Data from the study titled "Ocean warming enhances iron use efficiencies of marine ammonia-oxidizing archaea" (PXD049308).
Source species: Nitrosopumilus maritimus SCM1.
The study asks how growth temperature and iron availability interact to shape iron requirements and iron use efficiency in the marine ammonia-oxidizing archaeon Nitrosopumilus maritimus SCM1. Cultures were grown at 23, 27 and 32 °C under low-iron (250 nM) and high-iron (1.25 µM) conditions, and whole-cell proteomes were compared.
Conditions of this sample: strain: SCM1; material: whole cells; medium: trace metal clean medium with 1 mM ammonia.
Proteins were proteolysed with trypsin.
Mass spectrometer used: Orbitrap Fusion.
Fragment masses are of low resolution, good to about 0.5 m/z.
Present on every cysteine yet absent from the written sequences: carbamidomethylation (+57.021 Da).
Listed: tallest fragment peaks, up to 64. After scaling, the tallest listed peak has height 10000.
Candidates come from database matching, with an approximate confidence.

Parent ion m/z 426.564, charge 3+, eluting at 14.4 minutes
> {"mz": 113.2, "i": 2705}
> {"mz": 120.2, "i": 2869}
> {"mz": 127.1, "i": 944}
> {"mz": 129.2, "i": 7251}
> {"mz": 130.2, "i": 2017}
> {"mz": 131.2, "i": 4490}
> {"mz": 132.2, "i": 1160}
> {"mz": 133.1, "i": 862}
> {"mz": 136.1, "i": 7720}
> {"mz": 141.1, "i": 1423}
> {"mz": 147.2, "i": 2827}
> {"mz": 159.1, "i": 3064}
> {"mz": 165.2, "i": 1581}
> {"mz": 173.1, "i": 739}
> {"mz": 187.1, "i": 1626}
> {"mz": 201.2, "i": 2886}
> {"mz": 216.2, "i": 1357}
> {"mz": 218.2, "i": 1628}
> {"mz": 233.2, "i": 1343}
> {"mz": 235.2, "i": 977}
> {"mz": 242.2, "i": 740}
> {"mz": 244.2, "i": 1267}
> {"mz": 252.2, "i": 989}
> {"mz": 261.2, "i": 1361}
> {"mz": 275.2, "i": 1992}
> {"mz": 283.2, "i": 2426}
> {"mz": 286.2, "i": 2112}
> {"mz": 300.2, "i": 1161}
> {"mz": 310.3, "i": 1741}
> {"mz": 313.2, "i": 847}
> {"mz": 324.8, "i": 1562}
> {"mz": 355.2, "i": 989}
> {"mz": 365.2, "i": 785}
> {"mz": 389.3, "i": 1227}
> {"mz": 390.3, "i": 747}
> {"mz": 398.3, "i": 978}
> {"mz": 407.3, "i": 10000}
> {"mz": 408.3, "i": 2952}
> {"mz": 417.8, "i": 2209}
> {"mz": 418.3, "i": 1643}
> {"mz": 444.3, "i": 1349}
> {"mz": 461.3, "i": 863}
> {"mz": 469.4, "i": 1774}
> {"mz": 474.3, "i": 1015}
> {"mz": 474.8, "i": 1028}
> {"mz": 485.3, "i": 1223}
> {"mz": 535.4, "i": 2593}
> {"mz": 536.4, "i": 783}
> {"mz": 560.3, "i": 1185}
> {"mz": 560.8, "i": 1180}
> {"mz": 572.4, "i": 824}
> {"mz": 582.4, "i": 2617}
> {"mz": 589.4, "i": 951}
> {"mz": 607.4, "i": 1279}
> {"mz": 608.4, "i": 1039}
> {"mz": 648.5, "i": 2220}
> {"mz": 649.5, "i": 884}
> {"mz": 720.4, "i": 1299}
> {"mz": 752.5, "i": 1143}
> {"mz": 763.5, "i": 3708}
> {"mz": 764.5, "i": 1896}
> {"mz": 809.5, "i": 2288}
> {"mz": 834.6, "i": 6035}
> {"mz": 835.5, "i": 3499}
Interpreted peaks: 129.2 -> y1-H2O, 131.2 -> a2, 136.1 -> imm. Y, 141.1 -> b2-H2O, 147.2 -> y1, 159.1 -> b2, 216.2 -> b3, 310.3 -> y2, 313.2 -> b4-H2O, 324.8 -> y5²⁺, 389.3 -> y3-H2O, 407.3 -> y3, 408.3 -> y3 13C, 417.8 -> y7²⁺, 444.3 -> b5, 474.3 -> y8²⁺, 535.4 -> y4, 536.4 -> y4 13C, 560.3 -> y10²⁺, 648.5 -> y5, 649.5 -> y5 13C, 763.5 -> y6, 764.5 -> y6 13C, 834.6 -> y7, 835.5 -> y7 13C
Interpretation: GTGDIADIKPYK
Assignment confidence: 0.99
Mods: none
Monoisotopic mass: 1276.6663 Da
Matched intensity: 57%
Bond coverage: 10 of 11
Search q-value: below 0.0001
Source protein: Cobyrinic acid ac-diamide synthase (Nmar_1214, A9A5V5)
Position in protein: 75-86
Neutral mass: 1276.670 Da
Residues the ladder does not order: G1-T2